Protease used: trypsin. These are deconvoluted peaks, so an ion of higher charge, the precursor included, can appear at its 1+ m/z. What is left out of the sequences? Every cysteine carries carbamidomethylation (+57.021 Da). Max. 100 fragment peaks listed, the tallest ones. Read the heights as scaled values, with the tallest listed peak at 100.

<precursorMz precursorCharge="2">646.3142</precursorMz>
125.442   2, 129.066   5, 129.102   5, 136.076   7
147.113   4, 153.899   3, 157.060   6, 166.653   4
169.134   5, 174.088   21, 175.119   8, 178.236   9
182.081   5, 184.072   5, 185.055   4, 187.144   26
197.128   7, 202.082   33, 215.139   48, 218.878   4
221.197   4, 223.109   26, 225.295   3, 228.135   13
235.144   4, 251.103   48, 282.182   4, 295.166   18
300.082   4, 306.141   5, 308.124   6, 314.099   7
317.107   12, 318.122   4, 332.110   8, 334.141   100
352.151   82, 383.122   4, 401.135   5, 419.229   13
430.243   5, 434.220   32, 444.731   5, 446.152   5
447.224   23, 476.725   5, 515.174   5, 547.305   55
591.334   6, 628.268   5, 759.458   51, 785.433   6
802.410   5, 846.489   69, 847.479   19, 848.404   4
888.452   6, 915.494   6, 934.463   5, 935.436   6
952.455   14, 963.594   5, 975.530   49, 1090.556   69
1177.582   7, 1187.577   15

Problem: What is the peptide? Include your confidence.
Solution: NSDESIVLVCR (0.90)

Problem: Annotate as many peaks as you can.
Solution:
a2	174.088
y1	175.119
b2-H2O	184.072
b2-NH3	185.055
b2	202.082
b3-NH3	300.082
SDE-H2O internal	314.099
b3	317.107
y2-NH3	318.122
SDE internal	332.110
y3	434.220
b4	446.152
b5-H2O	515.174
y4	547.305
y6	759.458
y7	846.489
y8	975.530
y9	1090.556
y10	1177.582

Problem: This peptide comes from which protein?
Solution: Probable aminopeptidase NPEPL1 isoform X1 (LOC113494458, A0A7E5VJU0, Trichoplusia ni), residues 131 to 141.

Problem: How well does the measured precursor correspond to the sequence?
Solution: A theoretical m/z of 646.3192 puts the error at -7.7 ppm.

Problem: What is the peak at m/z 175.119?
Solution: For m/z 175.119, the assignment is y1: the last residue (R), charge 1+.

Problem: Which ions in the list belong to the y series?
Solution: y1, y3, y4, y6, y7, y8, y9 and y10.